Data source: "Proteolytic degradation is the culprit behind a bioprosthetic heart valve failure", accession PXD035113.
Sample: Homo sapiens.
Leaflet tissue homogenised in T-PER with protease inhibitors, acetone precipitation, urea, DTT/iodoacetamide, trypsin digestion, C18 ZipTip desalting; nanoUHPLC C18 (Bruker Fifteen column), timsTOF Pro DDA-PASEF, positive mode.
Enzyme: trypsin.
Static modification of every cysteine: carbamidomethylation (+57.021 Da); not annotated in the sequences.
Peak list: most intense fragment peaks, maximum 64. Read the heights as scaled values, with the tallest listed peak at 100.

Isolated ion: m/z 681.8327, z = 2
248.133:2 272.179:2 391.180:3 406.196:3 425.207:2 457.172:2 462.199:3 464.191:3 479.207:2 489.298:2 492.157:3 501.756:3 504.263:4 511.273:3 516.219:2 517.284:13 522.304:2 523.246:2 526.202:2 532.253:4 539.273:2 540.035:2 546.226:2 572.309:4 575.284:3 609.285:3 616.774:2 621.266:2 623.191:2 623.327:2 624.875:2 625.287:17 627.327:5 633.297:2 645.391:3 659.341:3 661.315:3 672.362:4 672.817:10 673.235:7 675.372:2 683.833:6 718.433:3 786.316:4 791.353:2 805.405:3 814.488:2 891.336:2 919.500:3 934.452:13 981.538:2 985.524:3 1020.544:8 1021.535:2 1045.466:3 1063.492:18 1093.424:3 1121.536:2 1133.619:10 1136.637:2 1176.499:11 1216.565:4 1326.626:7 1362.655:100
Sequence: LWEECKPCLK
Match probability: 0.99
PTMs: only the fixed ones
Elemental formula: C60H95N15O17S2
Monoisotopic mass: 1361.6472 Da
Precursor error: +2.7 ppm
Matched intensity: 54%
Backbone bonds with an ion: 6 of 9
Source protein: Clusterin (CLU, P10909)
Organism: Homo sapiens
Measured neutral mass: 1361.651 Da
Termini: one end was not made by the enzyme
Stretches of unproven order: C5-K6, P7-L9
Matched peaks:
248.133 2 n/a
272.179 2 a2
391.180 3 n/a
406.196 3 n/a
425.207 2 n/a
457.172 2 n/a
462.199 3 n/a
464.191 3 n/a
479.207 2 n/a
489.298 2 n/a
492.157 3 n/a
501.756 3 n/a
504.263 4 n/a
511.273 3 n/a
516.219 2 n/a
517.284 13 y4
522.304 2 n/a
523.246 2 y8-H2O 2+
526.202 2 n/a
532.253 4 y8 2+
539.273 2 n/a
540.035 2 n/a
546.226 2 n/a
572.309 4 n/a
575.284 3 n/a
609.285 3 n/a
616.774 2 y9-NH3 2+
621.266 2 n/a
623.191 2 n/a
623.327 2 n/a
624.875 2 n/a
625.287 17 y9 2+
627.327 5 n/a
633.297 2 n/a
645.391 3 n/a
659.341 3 n/a
661.315 3 n/a
672.362 4 n/a
672.817 10 parent-H2O 2+
673.235 7 n/a
675.372 2 n/a
683.833 6 n/a
718.433 3 n/a
786.316 4 n/a
791.353 2 n/a
805.405 3 y6
814.488 2 n/a
891.336 2 n/a
919.500 3 n/a
934.452 13 y7
981.538 2 n/a
985.524 3 n/a
1020.544 8 n/a
1021.535 2 n/a
1045.466 3 y8-H2O
1063.492 18 y8
1093.424 3 n/a
1121.536 2 n/a
1133.619 10 n/a
1136.637 2 n/a
1176.499 11 n/a
1216.565 4 b9
1326.626 7 n/a
1362.655 100 parent